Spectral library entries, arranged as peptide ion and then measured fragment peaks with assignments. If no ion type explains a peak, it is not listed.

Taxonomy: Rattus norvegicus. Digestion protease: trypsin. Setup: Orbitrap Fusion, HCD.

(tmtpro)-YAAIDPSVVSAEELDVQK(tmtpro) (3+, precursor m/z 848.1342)
136.08|89 Y immonium
141.07|47 int SA-H2O
157.10|70 int PS-CO
159.08|83 int SA
167.08|292 int PS-H2O
185.09|104 int PS
201.09|61 int AE
229.12|65 int ID
241.08|81 int EE-H2O
259.09|135 int EE
266.15|111 int PSV-H2O
282.11|246 int DPS-H2O
284.16|41 int PSV
288.12|91 int SAE
300.12|63 int DPS
305.21|257 cleaved tag
440.28|92 a1
451.32|893 y1
468.28|116 b1
539.31|139 b2
561.37|114 y2-H2O
562.35|230 y2-NH3
579.38|406 y2
582.36|53 a3
610.35|396 b3
678.45|161 y3
723.44|402 b4
793.47|161 y4
838.46|1000 b5
906.55|45 y5
1004.54|282 b7-H2O
1022.55|86 b7
1103.61|45 b8-H2O
ID confidence: confident

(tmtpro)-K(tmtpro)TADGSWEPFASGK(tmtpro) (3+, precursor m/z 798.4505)
120.08|387 F immonium
159.09|193 W immonium
216.10|107 int ASG
217.13|565 int PF-CO
245.13|351 int PF
305.21|401 cleaved tag
316.17|135 int PFA
369.26|80 b1++
419.79|78 b2++
451.32|548 y1
508.34|711 y2
512.82|480 b4++
575.84|116 b6-H2O++
584.84|325 b6++
595.37|1000 y3
666.41|702 y4
677.88|119 b7++
737.52|169 b1
742.40|288 b8++
813.48|244 y5
910.53|744 y6
1024.63|225 b4
1483.80|132 b8
ID confidence: confident

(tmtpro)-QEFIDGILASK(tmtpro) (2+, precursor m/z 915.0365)
120.08|95 F immonium
227.18|50 int IL
286.14|79 int IDG
305.21|523 cleaved tag
405.28|299 a1
433.27|806 b1
451.32|709 y1
534.32|264 a2
538.35|720 y2
562.32|1000 b2
609.39|641 y3
681.39|362 a3
709.38|923 b3
722.47|486 y4
794.47|92 a4
822.47|428 b4
892.58|491 y6
937.50|901 b5
994.52|646 b6
1007.61|160 y7
1079.60|168 a7
1107.60|457 b7
1120.68|64 y8
1220.69|169 b8
1291.72|74 b9
ID confidence: confident

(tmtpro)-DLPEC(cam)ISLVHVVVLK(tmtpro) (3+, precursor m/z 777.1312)
305.21|249 cleaved tag
336.20|76 int VHV
420.24|250 b1
451.32|1000 y1
533.33|359 b2
564.40|314 y2
663.47|175 y3
734.89|88 b10++
759.42|220 b4
762.54|216 y4
861.61|65 y5
919.45|156 b5
1032.54|62 b6
1101.56|101 b7-H2O
1119.57|67 b7
1232.65|61 b8
1331.72|106 b9
ID confidence: confident